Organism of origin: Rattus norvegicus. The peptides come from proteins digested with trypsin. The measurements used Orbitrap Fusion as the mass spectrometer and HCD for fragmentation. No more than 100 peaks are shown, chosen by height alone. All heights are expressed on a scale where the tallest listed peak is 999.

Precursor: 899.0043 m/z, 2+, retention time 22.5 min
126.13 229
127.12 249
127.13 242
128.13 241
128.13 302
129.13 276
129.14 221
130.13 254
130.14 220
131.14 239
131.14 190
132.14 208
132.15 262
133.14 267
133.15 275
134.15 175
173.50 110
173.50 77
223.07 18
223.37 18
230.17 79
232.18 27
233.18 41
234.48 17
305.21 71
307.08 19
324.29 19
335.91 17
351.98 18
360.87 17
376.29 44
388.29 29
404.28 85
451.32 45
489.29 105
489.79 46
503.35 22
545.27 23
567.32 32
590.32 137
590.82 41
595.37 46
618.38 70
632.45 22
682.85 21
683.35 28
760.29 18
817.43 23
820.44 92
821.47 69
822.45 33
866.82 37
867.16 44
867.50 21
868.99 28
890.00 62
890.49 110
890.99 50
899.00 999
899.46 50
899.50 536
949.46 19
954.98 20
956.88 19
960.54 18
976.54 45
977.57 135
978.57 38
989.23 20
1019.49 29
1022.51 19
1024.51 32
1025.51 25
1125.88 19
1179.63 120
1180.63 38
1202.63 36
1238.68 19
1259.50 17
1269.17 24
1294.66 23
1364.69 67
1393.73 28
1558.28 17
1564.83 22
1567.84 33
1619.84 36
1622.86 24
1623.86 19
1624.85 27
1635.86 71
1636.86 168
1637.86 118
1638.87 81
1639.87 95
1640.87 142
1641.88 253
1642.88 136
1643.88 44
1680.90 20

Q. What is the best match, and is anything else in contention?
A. (+304.21)-VVDSDRPEGSK(+304.21)
Certainty: 0.99

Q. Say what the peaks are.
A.
  126.13 reporter ion
  127.12 reporter ion
  127.13 reporter ion
  128.13 reporter ion
  128.13 reporter ion
  129.13 reporter ion
  129.14 reporter ion
  130.13 reporter ion
  130.14 reporter ion
  131.14 reporter ion
  131.14 reporter ion
  132.14 reporter ion
  132.15 reporter ion
  133.14 reporter ion
  133.15 reporter ion
  134.15 reporter ion
  305.21 tag ion
  376.29 a1+
  404.28 b1+
  451.32 y1+
  489.29 y6++
  489.79 y6++ M+1
  503.35 b2+
  590.32 y8++
  590.82 y8++ M+1
  595.37 y3+
  618.38 b3+
  820.44 b5+
  821.47 y5+
  890.00 p-H2O++
  890.49 p-NH3++
  890.99 p-NH3++ M+1
  899.00 p++
  899.50 p++ M+1
  960.54 y6-NH3+
  976.54 b6+
  977.57 y6+
  978.57 y6+ M+1
  1179.63 y8+
  1180.63 y8+ M+1
  1202.63 b8+
  1294.66 y9+
  1393.73 y10+

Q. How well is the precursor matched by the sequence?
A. The theoretical m/z is 899.0035, which gives an error of +0.8 ppm.

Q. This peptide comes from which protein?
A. Cadherin-13 (Cdh13, F1M7X3), residues 192 to 202.

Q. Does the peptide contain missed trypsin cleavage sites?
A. None.

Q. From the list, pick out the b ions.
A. b1, b2, b3, b5, b6 and b8.